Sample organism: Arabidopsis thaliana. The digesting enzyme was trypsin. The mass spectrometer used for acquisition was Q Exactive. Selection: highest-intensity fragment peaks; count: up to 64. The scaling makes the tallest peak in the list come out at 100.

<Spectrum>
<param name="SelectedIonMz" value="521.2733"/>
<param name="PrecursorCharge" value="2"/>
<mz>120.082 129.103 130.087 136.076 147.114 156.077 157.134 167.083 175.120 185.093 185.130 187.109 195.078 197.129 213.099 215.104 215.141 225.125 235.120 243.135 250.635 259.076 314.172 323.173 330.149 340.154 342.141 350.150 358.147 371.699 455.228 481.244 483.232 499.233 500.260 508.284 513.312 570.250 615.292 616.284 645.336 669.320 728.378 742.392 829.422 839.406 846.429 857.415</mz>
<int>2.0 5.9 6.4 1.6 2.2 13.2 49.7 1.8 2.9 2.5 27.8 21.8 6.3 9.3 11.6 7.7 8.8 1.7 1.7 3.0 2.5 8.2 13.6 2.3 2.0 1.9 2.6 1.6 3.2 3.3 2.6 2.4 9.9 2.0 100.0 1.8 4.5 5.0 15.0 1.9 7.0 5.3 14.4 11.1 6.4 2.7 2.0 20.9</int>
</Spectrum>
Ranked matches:
1. ALEIDPNNR [99%]
Elemental formula: C43H72N14O16
Calculated monoisotopic mass: 1040.5251 Da
Explained intensity: 61%
Bonds covered: 5 of 8
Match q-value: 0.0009
Precursor neutral mass: 1040.532 Da
Stretches of unproven order: A1-L2, P6-N8
Fragment annotation: y4 at 500.260, a2 at 157.134, b2 at 185.130, y7 at 857.415, y5 at 615.292, y6 at 728.378, b3 at 314.172, y4-NH3 at 483.232, internal LE-CO at 215.141, internal LE at 243.135, y1 at 175.120, y7-H2O at 839.406, y4^2 at 250.635, internal LE-H2O at 225.125